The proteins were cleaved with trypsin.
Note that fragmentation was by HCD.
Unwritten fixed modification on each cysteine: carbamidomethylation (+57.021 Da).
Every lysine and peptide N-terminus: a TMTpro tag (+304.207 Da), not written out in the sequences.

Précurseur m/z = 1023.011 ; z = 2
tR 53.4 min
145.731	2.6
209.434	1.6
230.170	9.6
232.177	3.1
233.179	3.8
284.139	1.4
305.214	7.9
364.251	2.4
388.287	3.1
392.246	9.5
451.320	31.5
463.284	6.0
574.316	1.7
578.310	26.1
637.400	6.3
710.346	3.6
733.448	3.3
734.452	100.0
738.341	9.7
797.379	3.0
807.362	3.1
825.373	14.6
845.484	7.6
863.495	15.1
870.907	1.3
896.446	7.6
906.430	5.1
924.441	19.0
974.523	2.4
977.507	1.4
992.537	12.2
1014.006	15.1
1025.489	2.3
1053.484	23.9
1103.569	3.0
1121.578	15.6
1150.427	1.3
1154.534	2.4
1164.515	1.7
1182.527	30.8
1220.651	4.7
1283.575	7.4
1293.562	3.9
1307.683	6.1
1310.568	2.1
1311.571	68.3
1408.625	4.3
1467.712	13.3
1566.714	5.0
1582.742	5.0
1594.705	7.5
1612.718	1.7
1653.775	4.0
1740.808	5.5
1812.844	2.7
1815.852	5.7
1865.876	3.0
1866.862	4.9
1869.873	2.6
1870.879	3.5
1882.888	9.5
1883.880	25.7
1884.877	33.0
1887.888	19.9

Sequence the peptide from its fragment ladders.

From precursor m/z 1023.011 and charge 2+, the neutral mass comes to 2044.007 Da.

Series: y; read from: C-terminus; start: water plus a proton (19.018):
y1 451.320: +432.302 = K(+304.21)
y2 637.400: +186.080 = W
y3 734.452: +97.052 = P
y4 863.495: +129.043 = E
y5 992.537: +129.042 = E
y6 1121.578: +129.041 = E
y7 1220.651: +99.073 = V
y8 1307.683: +87.032 = S
y9 1467.712: +160.029 = C(+57.02)
y10 1582.742: +115.030 = D
y11 1653.775: +71.033 = A
Subtract the last y ion from the whole peptide (MH+): 391.24 = S with the terminal +304.21

From a start of one proton (1.007), the b ions read from the N-terminal end:
b1 392.246: +391.239 = S with the terminal +304.21
b2 463.284: +71.038 = A
b3 578.310: +115.026 = D
b4 738.341: +160.031 = C(+57.02)
b5 825.373: +87.032 = S
b6 924.441: +99.068 = V
b7 1053.484: +129.043 = E
b8 1182.527: +129.043 = E
b9 1311.571: +129.044 = E
b10 1408.625: +97.054 = P
b11 1594.705: +186.080 = W
Difference between MH+ less water and the last b ion: 432.30 = K(+304.21)

The peptide matched here is SADCSVEEEPWK; its mass is calculated as 2044.007 Da.

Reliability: 0.99
Matched peaks: 451.320 y(1) +K | 637.400 y(2) +W | 734.452 y(3) +P | 863.495 y(4) +E | 992.537 y(5) +E | 1121.578 y(6) +E | 1220.651 y(7) +V | 1307.683 y(8) +S | 1467.712 y(9) +C | 1582.742 y(10) +D | 1653.775 y(11) +A | 392.246 b(1) +S | 463.284 b(2) +A | 578.310 b(3) +D | 738.341 b(4) +C | 825.373 b(5) +S | 924.441 b(6) +V | 1053.484 b(7) +E | 1182.527 b(8) +E | 1311.571 b(9) +E | 1408.625 b(10) +P | 1594.705 b(11) +W | 845.484 y(4)-18 | 974.523 y(5)-18 | 1103.569 y(6)-18 | 807.362 b(5)-18 | 906.430 b(6)-18 | 1164.515 b(8)-18 | 1293.562 b(9)-18 | 364.251 a(1) | 710.346 a(4) | 797.379 a(5) | 896.446 a(6) | 1025.489 a(7) | 1154.534 a(8) | 1283.575 a(9) | 1566.714 a(11) | 1014.006 prec-18^2 | 284.139 internal PW | 305.214 whole tag